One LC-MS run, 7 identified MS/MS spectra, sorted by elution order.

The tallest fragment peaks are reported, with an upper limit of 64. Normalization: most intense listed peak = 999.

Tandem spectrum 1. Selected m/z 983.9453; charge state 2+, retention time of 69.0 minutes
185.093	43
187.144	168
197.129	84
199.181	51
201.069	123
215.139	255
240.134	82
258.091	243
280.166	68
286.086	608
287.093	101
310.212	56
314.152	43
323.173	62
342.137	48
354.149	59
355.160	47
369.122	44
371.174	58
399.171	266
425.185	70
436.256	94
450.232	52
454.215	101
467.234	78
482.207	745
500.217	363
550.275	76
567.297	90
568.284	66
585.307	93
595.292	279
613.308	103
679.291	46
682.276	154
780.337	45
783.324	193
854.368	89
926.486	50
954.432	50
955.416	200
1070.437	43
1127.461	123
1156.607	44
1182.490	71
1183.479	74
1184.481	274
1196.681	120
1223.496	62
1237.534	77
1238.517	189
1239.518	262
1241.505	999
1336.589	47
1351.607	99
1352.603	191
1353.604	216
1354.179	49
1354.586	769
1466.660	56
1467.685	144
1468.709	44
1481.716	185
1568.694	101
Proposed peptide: GC[+125.0477]ITIIGGGDTATC[+125.0477]C[+125.0477]AK[+8.0142] (0.90)
Protein match: Phosphoglycerate kinase 1 (PGK1, P00558) | Protein's organism: Homo sapiens
Explained peaks:
185.093	43	n/a
187.144	168	internal-IT-CO
197.129	84	internal-IT-H2O
199.181	51	n/a
201.069	123	n/a
215.139	255	internal-IT
240.134	82	n/a
258.091	243	a2+
280.166	68	n/a
286.086	608	b2+
287.093	101	n/a
310.212	56	n/a
314.152	43	n/a
323.173	62	n/a
342.137	48	n/a
354.149	59	n/a
355.160	47	n/a
369.122	44	n/a
371.174	58	a3+
399.171	266	b3+
425.185	70	n/a
436.256	94	n/a
450.232	52	n/a
454.215	101	y3+
467.234	78	n/a
482.207	745	b4-H2O+
500.217	363	b4+
550.275	76	n/a
567.297	90	n/a
568.284	66	n/a
585.307	93	a5+
595.292	279	b5-H2O+
613.308	103	b5+
679.291	46	n/a
682.276	154	y4+
780.337	45	n/a
783.324	193	y5+
854.368	89	y6+
926.486	50	n/a
954.432	50	n/a
955.416	200	y7+
1070.437	43	y8+
1127.461	123	y9+
1156.607	44	n/a
1182.490	71	n/a
1183.479	74	n/a
1184.481	274	y10+
1196.681	120	n/a
1223.496	62	y11-H2O+
1237.534	77	n/a
1238.517	189	n/a
1239.518	262	n/a
1241.505	999	y11+
1336.589	47	y12-H2O+
1351.607	99	n/a
1352.603	191	n/a
1353.604	216	n/a
1354.179	49	n/a
1354.586	769	y12+
1466.660	56	n/a
1467.685	144	y13+
1468.709	44	n/a
1481.716	185	n/a
1568.694	101	y14+

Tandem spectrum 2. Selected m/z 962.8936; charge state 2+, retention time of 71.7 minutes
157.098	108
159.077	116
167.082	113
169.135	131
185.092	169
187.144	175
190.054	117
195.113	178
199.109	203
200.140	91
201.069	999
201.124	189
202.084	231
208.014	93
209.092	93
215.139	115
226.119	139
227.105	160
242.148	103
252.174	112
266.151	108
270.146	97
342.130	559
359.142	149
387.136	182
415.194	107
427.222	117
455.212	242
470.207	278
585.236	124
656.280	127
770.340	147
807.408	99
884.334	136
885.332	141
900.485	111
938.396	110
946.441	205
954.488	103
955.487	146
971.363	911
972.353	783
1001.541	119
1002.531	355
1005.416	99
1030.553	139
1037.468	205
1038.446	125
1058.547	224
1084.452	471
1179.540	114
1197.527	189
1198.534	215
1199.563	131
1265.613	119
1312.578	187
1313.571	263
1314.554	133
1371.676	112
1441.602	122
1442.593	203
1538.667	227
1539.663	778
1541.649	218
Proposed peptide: TGC[+125.0477]PEDLISC[+125.0477]ADC[+125.0477]GR[+10.0083] (0.90)
Protein match: Zinc finger protein neuro-d4 (DPF1, Q92782) | Protein's organism: Homo sapiens
Explained peaks:
157.098	108	n/a
159.077	116	b2+
167.082	113	n/a
169.135	131	n/a
185.092	169	n/a
187.144	175	n/a
190.054	117	n/a
195.113	178	n/a
199.109	203	n/a
200.140	91	n/a
201.069	999	n/a
201.124	189	n/a
202.084	231	n/a
208.014	93	n/a
209.092	93	n/a
215.139	115	n/a
226.119	139	n/a
227.105	160	n/a
242.148	103	y2+
252.174	112	n/a
266.151	108	n/a
270.146	97	n/a
342.130	559	internal-PED
359.142	149	a3+
387.136	182	b3+
415.194	107	n/a
427.222	117	n/a
455.212	242	n/a
470.207	278	y3+
585.236	124	y4+
656.280	127	y5+
770.340	147	n/a
807.408	99	n/a
884.334	136	y6+
885.332	141	y6+ isotope
900.485	111	n/a
938.396	110	n/a
946.441	205	n/a
954.488	103	n/a
955.487	146	n/a
971.363	911	y7+
972.353	783	n/a
1001.541	119	n/a
1002.531	355	n/a
1005.416	99	n/a
1030.553	139	n/a
1037.468	205	n/a
1038.446	125	n/a
1058.547	224	n/a
1084.452	471	y8+
1179.540	114	y9-H2O+
1197.527	189	y9+
1198.534	215	y9+ isotope
1199.563	131	n/a
1265.613	119	n/a
1312.578	187	y10+
1313.571	263	y10+ isotope
1314.554	133	n/a
1371.676	112	n/a
1441.602	122	y11+
1442.593	203	y11+ isotope
1538.667	227	y12+
1539.663	778	n/a
1541.649	218	n/a

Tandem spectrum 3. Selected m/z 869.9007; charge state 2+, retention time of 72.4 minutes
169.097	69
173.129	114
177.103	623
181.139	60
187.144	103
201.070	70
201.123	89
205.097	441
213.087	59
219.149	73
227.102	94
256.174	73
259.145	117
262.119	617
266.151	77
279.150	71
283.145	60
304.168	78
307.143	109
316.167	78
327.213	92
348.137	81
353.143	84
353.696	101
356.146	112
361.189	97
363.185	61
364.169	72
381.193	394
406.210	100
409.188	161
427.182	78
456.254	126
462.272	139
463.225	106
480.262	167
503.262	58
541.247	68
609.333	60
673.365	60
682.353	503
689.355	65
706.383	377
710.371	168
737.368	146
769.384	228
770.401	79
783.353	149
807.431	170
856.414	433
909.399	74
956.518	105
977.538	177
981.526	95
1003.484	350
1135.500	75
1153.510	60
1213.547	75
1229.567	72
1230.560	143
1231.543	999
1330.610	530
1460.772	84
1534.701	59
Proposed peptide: GFGFVC[+125.0477]FSSPEEATK[+8.0142] (0.90)
Explained peaks:
169.097	69	n/a
173.129	114	n/a
177.103	623	a2+
181.139	60	n/a
187.144	103	n/a
201.070	70	n/a
201.123	89	n/a
205.097	441	b2+
213.087	59	n/a
219.149	73	n/a
227.102	94	internal-PE
256.174	73	y2+
259.145	117	n/a
262.119	617	b3+
266.151	77	n/a
279.150	71	n/a
283.145	60	n/a
304.168	78	internal-GFV
307.143	109	n/a
316.167	78	n/a
327.213	92	y3+
348.137	81	n/a
353.143	84	n/a
353.696	101	n/a
356.146	112	internal-PEE
361.189	97	n/a
363.185	61	n/a
364.169	72	n/a
381.193	394	a4+
406.210	100	n/a
409.188	161	b4+
427.182	78	internal-PEEA
456.254	126	y4+
462.272	139	n/a
463.225	106	n/a
480.262	167	n/a
503.262	58	n/a
541.247	68	n/a
609.333	60	n/a
673.365	60	n/a
682.353	503	y6+
689.355	65	n/a
706.383	377	n/a
710.371	168	n/a
737.368	146	n/a
769.384	228	y7+
770.401	79	n/a
783.353	149	n/a
807.431	170	n/a
856.414	433	y8+
909.399	74	n/a
956.518	105	n/a
977.538	177	n/a
981.526	95	n/a
1003.484	350	y9+
1135.500	75	n/a
1153.510	60	n/a
1213.547	75	n/a
1229.567	72	n/a
1230.560	143	n/a
1231.543	999	y10+
1330.610	530	y11+
1460.772	84	n/a
1534.701	59	y13+

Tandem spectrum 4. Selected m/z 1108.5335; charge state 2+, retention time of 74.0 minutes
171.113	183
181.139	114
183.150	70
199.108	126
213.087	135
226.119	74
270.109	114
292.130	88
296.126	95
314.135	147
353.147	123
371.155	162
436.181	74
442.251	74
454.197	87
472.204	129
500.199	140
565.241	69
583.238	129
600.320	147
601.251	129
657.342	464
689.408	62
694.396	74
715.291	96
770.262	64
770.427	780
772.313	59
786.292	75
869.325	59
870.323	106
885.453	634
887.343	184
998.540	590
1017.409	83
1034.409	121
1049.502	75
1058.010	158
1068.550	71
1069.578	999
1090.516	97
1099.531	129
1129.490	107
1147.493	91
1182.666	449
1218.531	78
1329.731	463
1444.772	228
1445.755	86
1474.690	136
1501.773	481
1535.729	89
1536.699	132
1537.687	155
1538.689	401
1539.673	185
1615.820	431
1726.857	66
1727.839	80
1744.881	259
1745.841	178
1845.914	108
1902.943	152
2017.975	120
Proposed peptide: TPDGTENGDFLALDLGGTNFR(+6) (0.99)
Modified residues: a heavy SILAC label on R21 | Chemical formula: C89[13C]6H144N26O35 | Calculated monoisotopic mass: 2215.0489 Da | Precursor mass error: +1.6 ppm | Explained intensity: 76% | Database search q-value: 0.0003 | Protein match: Hexokinase-1 (HK1, P19367) | Protein's organism: Homo sapiens
Explained peaks:
171.113	183	a2+
181.139	114	y1+
183.150	70	n/a
199.108	126	b2+
213.087	135	internal-PD
226.119	74	n/a
270.109	114	internal-PDG
292.130	88	n/a
296.126	95	b3-H2O+
314.135	147	b3+
353.147	123	b4-H2O+
371.155	162	b4+
436.181	74	n/a
442.251	74	y3+
454.197	87	b5-H2O+
472.204	129	b5+
500.199	140	internal-PDGTE
565.241	69	n/a
583.238	129	b6-H2O+
600.320	147	y5+
601.251	129	b6+
657.342	464	y6+
689.408	62	n/a
694.396	74	n/a
715.291	96	b7+
770.262	64	n/a
770.427	780	y7+
772.313	59	b8+
786.292	75	n/a
869.325	59	b9-H2O+
870.323	106	n/a
885.453	634	y8+
887.343	184	b9+
998.540	590	y9+
1017.409	83	n/a
1034.409	121	b10+
1049.502	75	y20-NH3++
1058.010	158	y20++
1068.550	71	n/a
1069.578	999	y10+
1090.516	97	n/a
1099.531	129	p-H2O++
1129.490	107	b11-H2O+
1147.493	91	b11+
1182.666	449	y11+
1218.531	78	b12+
1329.731	463	y12+
1444.772	228	n/a
1445.755	86	n/a
1474.690	136	n/a
1501.773	481	y14+
1535.729	89	n/a
1536.699	132	n/a
1537.687	155	n/a
1538.689	401	n/a
1539.673	185	n/a
1615.820	431	y15+
1726.857	66	y16-H2O+
1727.839	80	y16-NH3+
1744.881	259	n/a
1745.841	178	n/a
1845.914	108	y17+
1902.943	152	y18+
2017.975	120	y19+

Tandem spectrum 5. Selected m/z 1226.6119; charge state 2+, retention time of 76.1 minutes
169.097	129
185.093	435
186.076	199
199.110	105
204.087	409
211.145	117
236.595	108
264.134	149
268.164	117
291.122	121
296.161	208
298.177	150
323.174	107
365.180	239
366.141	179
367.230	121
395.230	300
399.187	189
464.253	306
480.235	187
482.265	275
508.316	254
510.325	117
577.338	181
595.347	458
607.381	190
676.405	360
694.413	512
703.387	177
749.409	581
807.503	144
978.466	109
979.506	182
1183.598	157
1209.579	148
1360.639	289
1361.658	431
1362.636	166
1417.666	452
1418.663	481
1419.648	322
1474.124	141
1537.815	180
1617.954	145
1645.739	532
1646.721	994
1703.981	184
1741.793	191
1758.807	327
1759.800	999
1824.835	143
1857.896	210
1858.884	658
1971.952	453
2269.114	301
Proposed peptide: SPPTVLVIC[+125.0477]GPGNNGGDGLVC[+125.0477]AR[+6.0201] (0.90)
Protein match: NAD(P)H-hydrate epimerase (NAXE, Q8NCW5) | Protein's organism: Homo sapiens
Explained peaks:
169.097	129	n/a
185.093	435	b2+
186.076	199	n/a
199.110	105	n/a
204.087	409	n/a
211.145	117	n/a
236.595	108	n/a
264.134	149	b3-H2O+
268.164	117	n/a
291.122	121	n/a
296.161	208	internal-PPT
298.177	150	internal-PTV
323.174	107	n/a
365.180	239	b4-H2O+
366.141	179	n/a
367.230	121	n/a
395.230	300	internal-PPTV
399.187	189	n/a
464.253	306	b5-H2O+
480.235	187	y3+
482.265	275	b5+
508.316	254	internal-PPTVL
510.325	117	n/a
577.338	181	b6-H2O+
595.347	458	b6+
607.381	190	internal-PPTVLV
676.405	360	b7-H2O+
694.413	512	b7+
703.387	177	n/a
749.409	581	y6+
807.503	144	b8+
978.466	109	n/a
979.506	182	n/a
1183.598	157	n/a
1209.579	148	n/a
1360.639	289	y13+
1361.658	431	n/a
1362.636	166	n/a
1417.666	452	y14+
1418.663	481	y14+ isotope
1419.648	322	n/a
1474.124	141	n/a
1537.815	180	n/a
1617.954	145	n/a
1645.739	532	y15+
1646.721	994	n/a
1703.981	184	n/a
1741.793	191	y16-NH3+
1758.807	327	y16+
1759.800	999	n/a
1824.835	143	n/a
1857.896	210	y17+
1858.884	658	n/a
1971.952	453	n/a
2269.114	301	n/a

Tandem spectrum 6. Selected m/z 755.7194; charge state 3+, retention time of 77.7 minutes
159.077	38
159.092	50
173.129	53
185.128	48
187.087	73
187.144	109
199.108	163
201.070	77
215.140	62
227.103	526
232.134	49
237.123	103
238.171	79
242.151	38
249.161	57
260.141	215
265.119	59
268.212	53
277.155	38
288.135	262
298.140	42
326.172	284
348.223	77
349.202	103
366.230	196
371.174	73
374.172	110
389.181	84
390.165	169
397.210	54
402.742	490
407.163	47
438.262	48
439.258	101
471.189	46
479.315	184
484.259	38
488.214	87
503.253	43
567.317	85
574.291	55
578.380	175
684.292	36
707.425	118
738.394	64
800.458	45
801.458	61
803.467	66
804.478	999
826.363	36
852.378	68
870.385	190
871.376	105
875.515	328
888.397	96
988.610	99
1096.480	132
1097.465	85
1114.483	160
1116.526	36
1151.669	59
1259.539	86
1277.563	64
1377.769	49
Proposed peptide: TWTLC[+125.0477]GTPEYLAPEVIQSK[+4.0251] (0.90)
Explained peaks:
159.077	38	internal-GT
159.092	50	imm. W
173.129	53	n/a
185.128	48	internal-LA
187.087	73	n/a
187.144	109	internal-TL-CO
199.108	163	internal-TP
201.070	77	n/a
215.140	62	internal-TL
227.103	526	internal-PE
232.134	49	n/a
237.123	103	n/a
238.171	79	y2+
242.151	38	internal-IQ
249.161	57	internal-YL-CO
260.141	215	a2+
265.119	59	n/a
268.212	53	n/a
277.155	38	internal-YL
288.135	262	b2+
298.140	42	internal-APE
326.172	284	internal-PEV
348.223	77	y3-H2O+
349.202	103	y3-NH3+
366.230	196	y3+
371.174	73	b3-H2O+
374.172	110	n/a
389.181	84	b3+
390.165	169	internal-PEY
397.210	54	internal-APEV
402.742	490	y7++
407.163	47	n/a
438.262	48	y8++
439.258	101	internal-PEVI
471.189	46	n/a
479.315	184	y4+
484.259	38	b4-H2O+
488.214	87	n/a
503.253	43	internal-PEYL
567.317	85	internal-PEVIQ
574.291	55	internal-PEYLA
578.380	175	y5+
684.292	36	n/a
707.425	118	y6+
738.394	64	n/a
800.458	45	n/a
801.458	61	n/a
803.467	66	n/a
804.478	999	y7+
826.363	36	n/a
852.378	68	n/a
870.385	190	b7-H2O+
871.376	105	n/a
875.515	328	y8+
888.397	96	b7+
988.610	99	y9+
1096.480	132	b9-H2O+
1097.465	85	n/a
1114.483	160	b9+
1116.526	36	n/a
1151.669	59	y10+
1259.539	86	b10-H2O+
1277.563	64	b10+
1377.769	49	y12+

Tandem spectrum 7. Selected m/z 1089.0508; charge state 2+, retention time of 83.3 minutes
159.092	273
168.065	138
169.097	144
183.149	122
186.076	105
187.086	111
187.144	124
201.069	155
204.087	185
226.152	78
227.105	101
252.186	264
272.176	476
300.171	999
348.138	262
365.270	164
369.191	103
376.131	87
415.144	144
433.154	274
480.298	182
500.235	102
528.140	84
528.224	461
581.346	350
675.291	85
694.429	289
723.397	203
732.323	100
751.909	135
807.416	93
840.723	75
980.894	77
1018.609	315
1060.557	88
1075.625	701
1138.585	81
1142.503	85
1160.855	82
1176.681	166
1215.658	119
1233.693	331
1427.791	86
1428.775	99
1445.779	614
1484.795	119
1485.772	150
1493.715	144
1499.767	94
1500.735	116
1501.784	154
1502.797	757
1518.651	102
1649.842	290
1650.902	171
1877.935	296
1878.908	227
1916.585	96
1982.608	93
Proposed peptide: IWC[+125.0477]FGPDGTGPNILTDITK[+4.0251] (0.90)
Protein match: Elongation factor 2 (EEF2, P13639) | Protein's organism: Homo sapiens
Explained peaks:
159.092	273	imm. W
168.065	138	n/a
169.097	144	n/a
183.149	122	n/a
186.076	105	n/a
187.086	111	n/a
187.144	124	n/a
201.069	155	n/a
204.087	185	n/a
226.152	78	n/a
227.105	101	n/a
252.186	264	y2+
272.176	476	a2+
300.171	999	b2+
348.138	262	internal-C[+125.0477]F-CO
365.270	164	y3+
369.191	103	n/a
376.131	87	internal-C[+125.0477]F
415.144	144	internal-WC[+125.0477]
433.154	274	internal-C[+125.0477]FG
480.298	182	y4+
500.235	102	a3+
528.140	84	n/a
528.224	461	b3+
581.346	350	y5+
675.291	85	b4+
694.429	289	y6+
723.397	203	y14++
732.323	100	b5+
751.909	135	y15++
807.416	93	n/a
840.723	75	n/a
980.894	77	n/a
1018.609	315	y9+
1060.557	88	n/a
1075.625	701	y10+
1138.585	81	n/a
1142.503	85	n/a
1160.855	82	n/a
1176.681	166	y11+
1215.658	119	n/a
1233.693	331	y12+
1427.791	86	y14-H2O+
1428.775	99	y14-NH3+
1445.779	614	y14+
1484.795	119	y15-H2O+
1485.772	150	y15-NH3+
1493.715	144	n/a
1499.767	94	n/a
1500.735	116	n/a
1501.784	154	n/a
1502.797	757	y15+
1518.651	102	n/a
1649.842	290	y16+
1650.902	171	n/a
1877.935	296	y17+
1878.908	227	n/a
1916.585	96	n/a
1982.608	93	n/a

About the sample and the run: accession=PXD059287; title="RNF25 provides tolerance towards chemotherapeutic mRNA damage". The sample was prepared from Homo sapiens. Sample details: strain: HAP1; material: cells; dose: 5 µM; time: 4 hours; extract: diGly (ubiquitin remnant) peptide enrichment. The protein sample was treated with trypsin for digestion. Mass spectrometer Q Exactive Plus, fragmentation HCD.